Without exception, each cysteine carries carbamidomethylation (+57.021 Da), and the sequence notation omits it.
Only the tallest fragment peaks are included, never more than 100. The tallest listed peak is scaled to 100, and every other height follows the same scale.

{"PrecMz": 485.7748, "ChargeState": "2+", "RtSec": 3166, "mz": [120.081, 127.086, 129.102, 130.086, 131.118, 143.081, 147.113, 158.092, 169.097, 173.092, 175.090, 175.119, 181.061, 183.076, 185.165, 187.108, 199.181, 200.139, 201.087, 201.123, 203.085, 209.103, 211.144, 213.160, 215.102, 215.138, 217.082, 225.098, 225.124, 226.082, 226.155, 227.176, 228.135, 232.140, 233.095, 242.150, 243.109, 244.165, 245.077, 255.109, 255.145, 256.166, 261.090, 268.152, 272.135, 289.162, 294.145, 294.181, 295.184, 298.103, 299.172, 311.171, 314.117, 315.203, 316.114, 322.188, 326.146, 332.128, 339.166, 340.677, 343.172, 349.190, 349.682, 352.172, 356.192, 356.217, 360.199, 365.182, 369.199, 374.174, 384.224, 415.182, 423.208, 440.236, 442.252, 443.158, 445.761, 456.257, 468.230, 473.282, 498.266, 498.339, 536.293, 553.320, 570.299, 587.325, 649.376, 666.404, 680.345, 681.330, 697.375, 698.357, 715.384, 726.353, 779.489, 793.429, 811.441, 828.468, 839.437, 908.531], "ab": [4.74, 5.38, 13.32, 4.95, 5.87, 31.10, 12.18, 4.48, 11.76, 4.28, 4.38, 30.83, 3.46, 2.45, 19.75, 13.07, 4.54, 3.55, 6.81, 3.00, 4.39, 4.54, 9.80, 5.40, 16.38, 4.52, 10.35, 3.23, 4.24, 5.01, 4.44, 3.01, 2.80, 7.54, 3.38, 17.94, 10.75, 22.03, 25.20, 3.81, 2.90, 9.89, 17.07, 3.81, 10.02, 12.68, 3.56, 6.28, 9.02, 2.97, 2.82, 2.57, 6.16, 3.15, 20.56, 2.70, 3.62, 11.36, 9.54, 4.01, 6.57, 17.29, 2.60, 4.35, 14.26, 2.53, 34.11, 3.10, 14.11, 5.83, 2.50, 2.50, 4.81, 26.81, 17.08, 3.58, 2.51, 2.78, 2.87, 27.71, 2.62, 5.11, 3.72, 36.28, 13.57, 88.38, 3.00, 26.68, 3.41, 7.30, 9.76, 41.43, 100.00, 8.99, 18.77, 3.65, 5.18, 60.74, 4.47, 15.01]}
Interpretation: [Carbamyl]-VIQNLANR
Match confidence: very strong, 99%
Theoretical neutral mass: 969.5356 Da; Share of listed intensity explained: 47%; Bonds covered: 7 of 7; Observed mass: 969.535 Da; Order taken from the database: none
Identified fragments:
| m/z | ion |
|---|---|
| 715.384 | y6 |
| 587.325 | y5 |
| 828.468 | y7 |
| 698.357 | y6-NH3 |
| 360.199 | y3 |
| 143.081 | b1 |
| 175.119 | y1 |
| 473.282 | y4 |
| 242.150 | internal IQ |
| 356.192 | internal IQN |
| 570.299 | y5-NH3 |
| 289.162 | y2 |
| 243.109 | internal QN |
| 272.135 | y2-NH3 |
| 256.166 | b2 |
| 343.172 | y3-NH3 |
| 811.441 | y7-NH3 |
| 158.092 | y1-NH3 |
| 200.139 | internal NL-CO |
| 299.172 | internal NLA |
| 228.135 | internal NL |
| 456.257 | y4-NH3 |
| 498.266 | b4 |
| 349.682 | y6-NH3++ |
| 384.224 | b3 |

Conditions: Biological source: Homo sapiens. Experimental condition: clinical group: histologically normal; time: adult; material: CD4+ T cells; extract: basic reversed-phase peptide fractionation; method: basic reversed-phase fractionation, LTQ Orbitrap Elite; fraction: 10. The digest was prepared with trypsin. The technique used to fragment the peptides was HCD.